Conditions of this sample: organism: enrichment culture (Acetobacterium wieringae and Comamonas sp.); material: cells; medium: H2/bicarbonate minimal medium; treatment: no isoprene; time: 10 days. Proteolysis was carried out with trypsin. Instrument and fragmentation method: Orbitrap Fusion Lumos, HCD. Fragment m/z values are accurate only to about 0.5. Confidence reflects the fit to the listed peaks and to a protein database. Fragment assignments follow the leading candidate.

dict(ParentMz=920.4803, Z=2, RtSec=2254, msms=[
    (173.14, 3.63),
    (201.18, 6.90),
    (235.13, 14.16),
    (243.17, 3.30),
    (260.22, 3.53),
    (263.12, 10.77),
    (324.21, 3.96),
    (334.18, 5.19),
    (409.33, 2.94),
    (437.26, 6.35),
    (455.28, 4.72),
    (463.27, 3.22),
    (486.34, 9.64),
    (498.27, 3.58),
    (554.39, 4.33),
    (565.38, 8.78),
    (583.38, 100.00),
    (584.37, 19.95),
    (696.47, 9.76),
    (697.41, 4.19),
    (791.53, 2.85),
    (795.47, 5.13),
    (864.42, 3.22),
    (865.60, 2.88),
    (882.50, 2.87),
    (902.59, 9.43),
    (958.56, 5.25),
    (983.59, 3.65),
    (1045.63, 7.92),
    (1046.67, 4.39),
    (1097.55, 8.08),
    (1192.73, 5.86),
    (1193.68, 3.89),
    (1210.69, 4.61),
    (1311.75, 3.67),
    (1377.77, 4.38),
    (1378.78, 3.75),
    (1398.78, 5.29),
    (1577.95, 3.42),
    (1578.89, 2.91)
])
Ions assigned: a2 at 235.13, y2-NH3 at 243.17, y2 at 260.22, b2 at 263.12, b3 at 334.18, b4 at 463.27, y4 at 486.34, y5-H2O at 565.38, y5 at 583.38, y5 M+1 at 584.37, y6 at 696.47, y6 M+1 at 697.41, b8-H2O at 864.42, b8 at 882.50, y8 at 958.56, y10 at 1192.73, y10 M+1 at 1193.68, y12 at 1377.77, y12 M+1 at 1378.78, y14 at 1577.95, y14 M+1 at 1578.89
Candidate: YVAEGQFSYVIPPEIK
How sure: 0.99
Mods: none; Molecular formula: C88H130N18O25; Error: +0.3 ppm; Explained intensity: 71%; Order not shown by the fragments: Y1-V2, G5-Q6, F7-S8, Y9-V10, P13-E14, I15-K16